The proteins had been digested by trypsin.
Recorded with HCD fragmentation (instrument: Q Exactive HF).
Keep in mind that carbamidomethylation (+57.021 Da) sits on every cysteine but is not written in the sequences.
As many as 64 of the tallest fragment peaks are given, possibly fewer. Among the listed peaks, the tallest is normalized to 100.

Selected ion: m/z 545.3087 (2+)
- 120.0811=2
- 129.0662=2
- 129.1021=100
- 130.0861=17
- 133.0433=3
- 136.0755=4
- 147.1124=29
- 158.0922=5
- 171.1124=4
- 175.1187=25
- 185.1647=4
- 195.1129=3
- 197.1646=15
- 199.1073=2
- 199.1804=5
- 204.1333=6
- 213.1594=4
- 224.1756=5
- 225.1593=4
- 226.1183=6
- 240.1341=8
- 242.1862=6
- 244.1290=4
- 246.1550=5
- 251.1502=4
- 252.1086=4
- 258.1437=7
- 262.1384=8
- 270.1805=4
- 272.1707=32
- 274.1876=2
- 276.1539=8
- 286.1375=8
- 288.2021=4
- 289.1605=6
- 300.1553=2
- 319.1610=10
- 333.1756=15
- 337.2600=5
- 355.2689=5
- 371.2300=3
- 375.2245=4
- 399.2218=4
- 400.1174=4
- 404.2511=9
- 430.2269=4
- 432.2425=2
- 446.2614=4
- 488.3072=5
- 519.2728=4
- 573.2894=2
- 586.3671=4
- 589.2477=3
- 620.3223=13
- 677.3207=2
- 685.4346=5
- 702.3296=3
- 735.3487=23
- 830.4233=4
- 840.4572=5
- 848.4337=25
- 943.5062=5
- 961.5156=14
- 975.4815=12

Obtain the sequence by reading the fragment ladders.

Neutral precursor mass: 1088.603 Da, from m/z 545.3087 at charge 2+.

y series, read from the C-terminus, starting from water plus a proton (19.018):
y1 147.1124: +128.0946 = K
y2 276.1539: +129.0415 = E
y3 404.2511: +128.0972 = K
y4 519.2728: +115.0217 = D
y5 620.3223: +101.0495 = T
y6 735.3487: +115.0264 = a gap consistent with D
y7 848.4337: +113.0850 = L/I
y8 961.5156: +113.0819 = L/I
From: last y ion; to: whole peptide (MH+); difference: 128.09 = K

b ions read from the N-terminal end; the starting point is a proton (1.007):
b2 242.1862: +241.1789 = a mass that would fit K + L/I
b3 355.2689: +113.0827 = L/I
b 943.5062: +588.2373 = a gap (residues unknown)
Remainder from the last b ion to MH+ minus water: 128.09 = K

Sequence with mass gaps: KLL<115.0264>TDKEK. L stands for leucine or isoleucine, which have the same mass.

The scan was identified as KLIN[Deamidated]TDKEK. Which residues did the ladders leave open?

115.0264: N[Deamidated], 115.027 by calculation
Total: 1088.608 Da calculated, 1088.603 Da from the precursor.

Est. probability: 99%
Peak labels: y_1-H2O at 129.1021, y_1-NH3 at 130.0861, y_1 at 147.1124, b_2-H2O at 224.1756, b_2-NH3 at 225.1593, b_2 at 242.1862, y_2-H2O at 258.1437, y_2 at 276.1539, b_3-H2O at 337.2600, b_3 at 355.2689, b_7-NH3^2 at 399.2218, y_3 at 404.2511, y_4 at 519.2728, y_5 at 620.3223, y_6 at 735.3487, y_7-H2O at 830.4233, y_7 at 848.4337, b_8 at 943.5062, y_8 at 961.5156